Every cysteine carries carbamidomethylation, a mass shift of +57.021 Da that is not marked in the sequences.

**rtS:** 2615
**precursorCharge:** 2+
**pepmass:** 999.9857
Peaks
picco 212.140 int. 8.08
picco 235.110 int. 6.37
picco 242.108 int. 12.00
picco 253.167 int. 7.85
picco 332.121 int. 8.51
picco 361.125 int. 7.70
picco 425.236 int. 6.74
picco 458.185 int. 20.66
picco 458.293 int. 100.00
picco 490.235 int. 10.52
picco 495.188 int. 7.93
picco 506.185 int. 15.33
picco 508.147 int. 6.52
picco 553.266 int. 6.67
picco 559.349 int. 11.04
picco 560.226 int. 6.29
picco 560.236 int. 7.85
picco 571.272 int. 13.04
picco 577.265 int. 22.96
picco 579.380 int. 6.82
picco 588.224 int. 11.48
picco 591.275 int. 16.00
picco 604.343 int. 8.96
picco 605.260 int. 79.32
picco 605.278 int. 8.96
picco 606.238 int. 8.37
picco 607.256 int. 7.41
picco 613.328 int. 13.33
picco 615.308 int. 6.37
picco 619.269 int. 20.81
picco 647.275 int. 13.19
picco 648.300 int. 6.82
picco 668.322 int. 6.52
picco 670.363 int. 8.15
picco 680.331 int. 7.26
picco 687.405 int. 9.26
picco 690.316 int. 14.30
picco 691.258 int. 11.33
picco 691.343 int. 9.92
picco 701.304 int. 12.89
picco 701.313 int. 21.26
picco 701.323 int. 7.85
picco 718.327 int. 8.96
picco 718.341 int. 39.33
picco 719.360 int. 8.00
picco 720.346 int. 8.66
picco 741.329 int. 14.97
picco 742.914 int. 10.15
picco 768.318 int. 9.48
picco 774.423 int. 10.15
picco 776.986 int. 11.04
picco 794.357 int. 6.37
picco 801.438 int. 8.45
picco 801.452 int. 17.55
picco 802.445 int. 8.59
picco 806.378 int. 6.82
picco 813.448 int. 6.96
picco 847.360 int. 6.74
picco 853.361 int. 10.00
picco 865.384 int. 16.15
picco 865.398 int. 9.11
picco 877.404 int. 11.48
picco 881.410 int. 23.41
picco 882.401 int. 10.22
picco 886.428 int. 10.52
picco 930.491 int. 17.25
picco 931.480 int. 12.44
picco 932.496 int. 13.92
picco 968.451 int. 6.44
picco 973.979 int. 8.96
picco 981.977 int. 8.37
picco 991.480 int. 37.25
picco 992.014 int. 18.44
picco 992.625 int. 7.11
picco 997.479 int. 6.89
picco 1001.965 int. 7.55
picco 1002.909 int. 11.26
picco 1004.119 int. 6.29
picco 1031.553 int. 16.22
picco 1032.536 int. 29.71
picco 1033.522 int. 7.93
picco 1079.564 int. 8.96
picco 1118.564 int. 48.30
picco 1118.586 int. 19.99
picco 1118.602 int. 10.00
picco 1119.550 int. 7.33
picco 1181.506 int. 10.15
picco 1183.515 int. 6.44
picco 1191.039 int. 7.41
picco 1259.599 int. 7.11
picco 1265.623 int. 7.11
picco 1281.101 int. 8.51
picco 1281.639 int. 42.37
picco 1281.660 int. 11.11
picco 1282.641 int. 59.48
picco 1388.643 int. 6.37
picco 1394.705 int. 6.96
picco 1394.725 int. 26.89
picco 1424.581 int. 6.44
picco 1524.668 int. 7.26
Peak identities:
y4+	458.293
y5+	559.349
y6+	687.405
y7+	801.452
y8+	930.491
y9+	1031.553
y10+	1118.564
y11+	1281.639
y12+	1394.725
b4+	458.185
b5+	605.260
b6+	718.341
b7+	881.410
b8+	968.451
b5-NH3+	588.224
b6-NH3+	701.313
b10-NH3+	1181.506
b13-NH3+	1524.668
a5+	577.265
precursor-NH3++	991.480
y11+ 13C	1282.641
Potential peptides:
- VNEDFIYSTENQTPLTK, probability 0.99
Mods: none
Elemental formula: C88H135N21O32
Theoretical neutral mass: 1997.9582 Da
Precursor error: -0.7 ppm
From protein: Polysaccharide biosynthesis protein CapD-like domain-containing protein (NEF87_004334, A0ABY6HZP5)
Protein positions: 321-337
Protein's organism: Candidatus Lokiarchaeum
Precursor neutral mass: 1997.957 Da

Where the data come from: The sample under study is from Candidatus Lokiarchaeum ossiferum. Sample conditions: material: formaldehyde-crosslinked cell lysate; treatment: IgG beads (control); extract: immunoprecipitation, on-bead digest. Enzyme used for proteolysis: trypsin. Tandem mass spectra were obtained on timsTOF HT.